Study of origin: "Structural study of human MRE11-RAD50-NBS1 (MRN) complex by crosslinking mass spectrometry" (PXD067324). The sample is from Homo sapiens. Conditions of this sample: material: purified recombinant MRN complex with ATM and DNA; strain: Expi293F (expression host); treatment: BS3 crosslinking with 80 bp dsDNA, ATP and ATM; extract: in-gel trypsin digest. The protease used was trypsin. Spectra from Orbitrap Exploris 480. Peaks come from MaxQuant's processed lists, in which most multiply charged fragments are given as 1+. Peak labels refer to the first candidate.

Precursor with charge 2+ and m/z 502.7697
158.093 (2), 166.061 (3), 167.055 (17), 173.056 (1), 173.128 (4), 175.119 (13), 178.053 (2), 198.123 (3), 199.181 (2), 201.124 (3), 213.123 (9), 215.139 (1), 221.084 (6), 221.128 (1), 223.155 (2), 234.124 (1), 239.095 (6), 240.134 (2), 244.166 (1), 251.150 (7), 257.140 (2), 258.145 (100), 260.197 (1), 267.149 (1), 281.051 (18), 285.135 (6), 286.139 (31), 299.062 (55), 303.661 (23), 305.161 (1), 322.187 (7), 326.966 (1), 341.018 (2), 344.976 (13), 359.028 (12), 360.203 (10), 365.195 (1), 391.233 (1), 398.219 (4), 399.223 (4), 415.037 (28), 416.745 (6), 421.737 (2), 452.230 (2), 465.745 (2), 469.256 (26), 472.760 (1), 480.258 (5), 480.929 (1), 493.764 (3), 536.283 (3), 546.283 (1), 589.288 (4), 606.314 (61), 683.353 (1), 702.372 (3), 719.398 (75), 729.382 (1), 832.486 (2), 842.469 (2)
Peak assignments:
175.119  y1
322.187  y2
469.256  y3
606.314  y4
303.661  y4(2+)
719.398  y5
360.203  y5(2+)
832.486  y6
416.745  y6(2+)
173.056  b1
286.139  b2
399.223  b3
536.283  b4
683.353  b5
158.093  y1-NH3
305.161  y2-NH3
452.230  y3-NH3
589.288  y4-NH3
702.372  y5-NH3
258.145  a2
493.764  parent-H2O(2+)
223.155  int. IH-CO
251.150  int. IH
257.140  int. HF-CO
285.135  int. HF
398.219  int. IHF
Candidates, best first:
* [+57.0215]-DIIHFFR 60%
* D[+57.0215]IIHFFR 30%
Species: Homo sapiens